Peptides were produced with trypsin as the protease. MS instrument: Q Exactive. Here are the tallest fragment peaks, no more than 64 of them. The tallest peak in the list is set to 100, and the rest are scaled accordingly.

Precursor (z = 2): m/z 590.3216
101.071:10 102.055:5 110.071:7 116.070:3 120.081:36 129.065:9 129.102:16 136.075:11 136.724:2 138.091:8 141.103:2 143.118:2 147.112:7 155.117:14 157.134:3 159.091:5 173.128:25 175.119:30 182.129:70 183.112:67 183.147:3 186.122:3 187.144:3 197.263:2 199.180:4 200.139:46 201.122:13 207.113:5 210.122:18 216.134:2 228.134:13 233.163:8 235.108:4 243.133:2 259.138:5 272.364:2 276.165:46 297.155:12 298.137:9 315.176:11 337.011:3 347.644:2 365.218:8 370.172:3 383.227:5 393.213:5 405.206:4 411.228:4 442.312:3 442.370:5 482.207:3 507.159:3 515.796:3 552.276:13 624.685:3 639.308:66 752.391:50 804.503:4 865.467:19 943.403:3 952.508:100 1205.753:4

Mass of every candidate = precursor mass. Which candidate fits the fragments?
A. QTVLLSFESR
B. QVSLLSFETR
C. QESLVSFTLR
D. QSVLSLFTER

QVSLLSFETR, option B.

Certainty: 99%
Ions assigned: y8 = 952.51 | internal SL-18 = 183.11 | y5 = 639.31 | y6 = 752.39 | a2 = 200.14 | y2 = 276.17 | imm. F = 120.08 | y1 = 175.12 | internal SL-28 = 173.13 | y7 = 865.47 | b2-18 = 210.12 | y4 = 552.28 | internal SL = 201.12 | b2 = 228.13 | b3-18 = 297.16 | a1 = 101.07 | b3-17 = 298.14 | y2-17 = 259.14 | imm. E = 102.06 | internal SF-28 = 207.11 | y3 = 405.21 | internal SF = 235.11